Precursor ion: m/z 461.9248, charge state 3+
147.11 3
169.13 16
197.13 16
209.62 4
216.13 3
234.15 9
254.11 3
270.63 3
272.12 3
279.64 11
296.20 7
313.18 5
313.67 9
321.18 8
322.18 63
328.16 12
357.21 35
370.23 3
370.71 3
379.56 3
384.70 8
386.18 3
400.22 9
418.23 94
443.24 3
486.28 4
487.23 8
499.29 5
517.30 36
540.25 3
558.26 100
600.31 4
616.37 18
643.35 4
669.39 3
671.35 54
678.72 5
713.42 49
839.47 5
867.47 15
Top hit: ATRNDLPVVPSSK, secure, 99%
PTMs: none
Formula: C59H102N18O20
Theoretical neutral mass: 1382.7518 Da
Precursor error: +0.6 ppm
Backbone bonds with an ion: 9 of 12
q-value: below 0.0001
Measured neutral mass: 1382.753 Da
Order taken from the database: A1-N4
Fragment ions: 147.11 is y(1); 234.15 is y(2); 321.18 is y(3); 418.23 is y(4); 209.62 is y(4) 2+; 517.30 is y(5); 616.37 is y(6); 713.42 is y(7); 357.21 is y(7) 2+; 443.24 is b(4); 558.26 is b(5); 279.64 is b(5) 2+; 671.35 is b(6); 384.70 is b(7) 2+; 867.47 is b(8); 216.13 is y(2)-H2O; 400.22 is y(4)-H2O; 499.29 is y(5)-H2O; 540.25 is b(5)-H2O; 270.63 is b(5)-H2O 2+; 643.35 is a(6); 839.47 is a(8); 169.13 is int. PV-CO; 197.13 is int. PV; 254.11 is int. PSS-H2O; 272.12 is int. PSS; 296.20 is int. PVV; 386.18 is int. RND; 487.23 is int. TRND

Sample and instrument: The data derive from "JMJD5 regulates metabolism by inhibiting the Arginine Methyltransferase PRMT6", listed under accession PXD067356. The study covers Homo sapiens and Mus musculus. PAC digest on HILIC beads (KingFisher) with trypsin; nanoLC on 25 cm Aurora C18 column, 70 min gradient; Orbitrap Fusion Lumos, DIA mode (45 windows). Recorded for this sample: genotype: JMJD5 wild type. Enzyme: trypsin. Spectra were acquired by HCD fragmentation; the instrument was Orbitrap Fusion Lumos.